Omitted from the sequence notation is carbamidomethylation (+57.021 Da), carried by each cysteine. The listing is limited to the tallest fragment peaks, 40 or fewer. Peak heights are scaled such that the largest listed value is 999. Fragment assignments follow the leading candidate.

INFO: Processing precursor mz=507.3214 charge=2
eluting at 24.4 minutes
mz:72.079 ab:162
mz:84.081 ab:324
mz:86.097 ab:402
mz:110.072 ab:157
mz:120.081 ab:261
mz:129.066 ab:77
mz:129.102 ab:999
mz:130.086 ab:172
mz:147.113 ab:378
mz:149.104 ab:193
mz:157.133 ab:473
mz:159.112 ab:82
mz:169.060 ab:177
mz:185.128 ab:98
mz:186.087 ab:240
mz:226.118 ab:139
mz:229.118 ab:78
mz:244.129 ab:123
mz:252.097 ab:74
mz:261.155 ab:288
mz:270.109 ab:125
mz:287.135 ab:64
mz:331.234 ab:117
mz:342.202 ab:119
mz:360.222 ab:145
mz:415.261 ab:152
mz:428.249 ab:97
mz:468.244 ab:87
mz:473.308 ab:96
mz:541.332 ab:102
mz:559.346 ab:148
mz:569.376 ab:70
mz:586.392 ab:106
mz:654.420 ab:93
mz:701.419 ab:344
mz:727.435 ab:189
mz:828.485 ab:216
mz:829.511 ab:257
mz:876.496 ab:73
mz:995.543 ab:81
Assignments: 147.11 is y1; 261.16 is y2; 360.22 is y3; 473.31 is y4; 586.39 is y5; 701.42 is y6; 829.51 is y7; 415.26 is y7 2+; 185.13 is b2; 428.25 is b4; 541.33 is b5; 654.42 is b6; 129.10 is y1-H2O; 130.09 is y1-NH3; 244.13 is y2-NH3; 157.13 is a2; 229.12 is internal-DI; 342.20 is internal-DII; 72.08 is immonium V; 84.08 is immonium K-NH3; 86.10 is immonium L/I
Peptide matches:
#1 ALKDIIVNK, confident
Chemical formula: C46H84N12O13
Error: +0.2 ppm
Matched intensity: 66%
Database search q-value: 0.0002
Protein's organism: Sordaria macrospora
Termini: one end was not made by the enzyme

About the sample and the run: The material is from Sordaria macrospora. Digestion protease: trypsin.